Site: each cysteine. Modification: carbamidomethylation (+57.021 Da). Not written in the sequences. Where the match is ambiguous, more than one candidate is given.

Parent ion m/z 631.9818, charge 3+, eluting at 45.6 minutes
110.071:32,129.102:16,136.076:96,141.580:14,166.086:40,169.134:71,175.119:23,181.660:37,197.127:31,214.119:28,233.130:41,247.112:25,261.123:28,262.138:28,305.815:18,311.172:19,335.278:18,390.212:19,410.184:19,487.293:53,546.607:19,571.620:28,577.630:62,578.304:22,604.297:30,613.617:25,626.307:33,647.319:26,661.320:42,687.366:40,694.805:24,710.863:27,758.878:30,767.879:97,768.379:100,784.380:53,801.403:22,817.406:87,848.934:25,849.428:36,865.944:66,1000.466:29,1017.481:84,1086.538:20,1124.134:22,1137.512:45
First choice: YPVNVALHTDHCPKDK - near certain
Modifications: only the fixed ones
Monoisotopic mass: 1892.9203 Da
Backbone bonds with an ion: 11 of 15
Observed mass: 1892.924 Da
Marked peaks: 262.138 [y2] | 487.293 [y4] | 647.319 [y5] | 784.380 [y6] | 1000.466 [y8] | 1137.512 [y9] | 661.320 [y11²⁺] | 710.863 [y12²⁺] | 767.879 [y13²⁺] | 817.406 [y14²⁺] | 865.944 [y15²⁺] | 577.630 [y15³⁺] | 261.123 [b2] | 129.102 [y1-H2O] | 758.878 [y13-H2O²⁺] | 233.130 [a2] | 626.307 [precursor-NH3³⁺] | 169.134 [int PV-CO] | 197.127 [int PV] | 214.119 [int VN] | 311.172 [int PVN] | 110.071 [immonium H] | 136.076 [immonium Y] | 768.379 [y13²⁺ iso1]

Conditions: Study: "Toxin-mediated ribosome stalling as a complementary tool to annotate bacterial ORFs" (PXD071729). The biological source of the sample is Mycobacterium tuberculosis H37Rv. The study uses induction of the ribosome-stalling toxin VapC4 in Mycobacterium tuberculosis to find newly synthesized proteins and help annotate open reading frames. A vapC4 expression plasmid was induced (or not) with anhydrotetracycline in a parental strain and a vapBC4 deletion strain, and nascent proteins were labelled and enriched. The digesting enzyme was trypsin. MS used: Orbitrap Eclipse.